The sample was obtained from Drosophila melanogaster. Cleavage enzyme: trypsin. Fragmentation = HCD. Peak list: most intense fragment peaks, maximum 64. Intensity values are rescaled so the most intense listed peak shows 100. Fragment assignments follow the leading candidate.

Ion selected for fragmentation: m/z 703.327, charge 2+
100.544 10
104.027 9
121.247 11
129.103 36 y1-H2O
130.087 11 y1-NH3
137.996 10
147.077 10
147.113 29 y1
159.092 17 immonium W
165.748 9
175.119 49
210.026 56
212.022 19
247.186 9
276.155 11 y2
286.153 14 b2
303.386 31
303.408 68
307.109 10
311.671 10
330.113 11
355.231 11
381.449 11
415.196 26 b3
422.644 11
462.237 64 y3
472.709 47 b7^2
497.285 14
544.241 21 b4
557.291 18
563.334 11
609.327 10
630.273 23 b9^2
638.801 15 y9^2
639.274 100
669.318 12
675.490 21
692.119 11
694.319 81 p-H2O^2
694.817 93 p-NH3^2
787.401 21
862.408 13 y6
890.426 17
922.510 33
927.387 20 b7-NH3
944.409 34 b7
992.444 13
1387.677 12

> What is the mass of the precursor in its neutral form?
Taking the proton mass 1.00728 off the m/z and then multiplying by 2 gives 1404.639 Da.

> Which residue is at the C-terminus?
Lysine, written K.

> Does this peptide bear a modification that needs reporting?
No, there is none to report.

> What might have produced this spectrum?
EREEREDWEK (confidence 0.99)

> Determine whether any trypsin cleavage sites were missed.
Yes, 2: after R2 and R5.

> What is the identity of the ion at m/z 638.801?
The ion y9^2 accounts for m/z 638.801: the last 9 residues (REEREDWEK), charge 2+.

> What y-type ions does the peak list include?
y1, y2, y3, y6 and y9.